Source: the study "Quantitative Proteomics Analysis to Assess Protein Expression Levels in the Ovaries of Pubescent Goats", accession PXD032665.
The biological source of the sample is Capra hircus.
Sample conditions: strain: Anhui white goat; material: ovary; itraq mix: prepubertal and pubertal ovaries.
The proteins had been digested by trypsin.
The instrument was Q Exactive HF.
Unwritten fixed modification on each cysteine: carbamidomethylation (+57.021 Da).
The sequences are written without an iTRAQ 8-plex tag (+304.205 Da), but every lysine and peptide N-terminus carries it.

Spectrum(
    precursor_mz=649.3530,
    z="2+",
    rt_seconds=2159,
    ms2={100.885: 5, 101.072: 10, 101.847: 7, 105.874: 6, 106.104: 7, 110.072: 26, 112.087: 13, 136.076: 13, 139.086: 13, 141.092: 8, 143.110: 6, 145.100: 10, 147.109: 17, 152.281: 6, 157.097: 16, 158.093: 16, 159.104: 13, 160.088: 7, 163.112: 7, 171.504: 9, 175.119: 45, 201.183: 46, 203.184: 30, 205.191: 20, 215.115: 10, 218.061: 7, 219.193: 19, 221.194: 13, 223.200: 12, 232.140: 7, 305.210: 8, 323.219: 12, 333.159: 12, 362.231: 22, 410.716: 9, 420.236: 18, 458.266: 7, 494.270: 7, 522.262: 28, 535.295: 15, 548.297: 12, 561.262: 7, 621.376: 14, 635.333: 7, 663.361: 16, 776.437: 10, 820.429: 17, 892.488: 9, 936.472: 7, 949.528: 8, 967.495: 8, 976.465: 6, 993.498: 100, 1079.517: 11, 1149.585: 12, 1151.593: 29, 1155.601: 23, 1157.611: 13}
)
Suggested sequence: GCLQGFVGR
P(correct): 99%
Theoretical neutral mass: 1296.6915 Da
Mass error: -0.1 ppm
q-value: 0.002
Ions assigned:
m/z 101.07: immonium Q
m/z 112.09: immonium R-NH3
m/z 158.09: y1-NH3
m/z 175.12: y1
m/z 215.12: y2-NH3
m/z 232.14: y2
m/z 305.21: tag ion
m/z 362.23: b1
m/z 494.27: a2
m/z 522.26: b2
m/z 535.30: y5
m/z 663.36: y6
m/z 776.44: y7
m/z 820.43: b5
m/z 936.47: y8
m/z 967.50: b6